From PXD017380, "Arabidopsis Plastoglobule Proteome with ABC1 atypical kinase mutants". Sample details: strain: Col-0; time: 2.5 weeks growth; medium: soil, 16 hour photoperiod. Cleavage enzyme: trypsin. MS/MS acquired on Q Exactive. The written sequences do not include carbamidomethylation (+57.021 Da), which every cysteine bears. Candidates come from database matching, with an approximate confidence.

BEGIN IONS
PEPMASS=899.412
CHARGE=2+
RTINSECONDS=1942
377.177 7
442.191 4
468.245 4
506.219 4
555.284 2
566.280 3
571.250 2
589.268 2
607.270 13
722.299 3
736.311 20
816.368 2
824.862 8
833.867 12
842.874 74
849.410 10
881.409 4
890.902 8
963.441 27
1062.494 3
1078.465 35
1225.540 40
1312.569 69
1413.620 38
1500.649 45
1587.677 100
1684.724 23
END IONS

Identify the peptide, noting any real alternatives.
IPSSTSFDNLETESDR
Posterior probability: 99%

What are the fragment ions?
y3 377.177 | b5-H2O 468.245 | y4 506.219 | b6-H2O 555.284 | y5-H2O 589.268 | y5 607.270 | y6 736.311 | y15-H2O²⁺ 833.867 | y15²⁺ 842.874 | y7 849.410 | parent-NH3²⁺ 890.902 | y8 963.441 | y9 1078.465 | y10 1225.540 | y11 1312.569 | y12 1413.620 | y13 1500.649 | y14 1587.677 | y15 1684.724

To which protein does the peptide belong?
4-alpha-glucanotransferase DPE1, chloroplastic/amyloplastic (DPE1, Q9LV91), residues 550 to 565; it is shared, with other genes numbering 1.

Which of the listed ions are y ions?
y3, y4, y5, y6, y7, y8, y9, y10, y11, y12, y13, y14 and y15.

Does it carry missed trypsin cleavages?
No missed cleavages.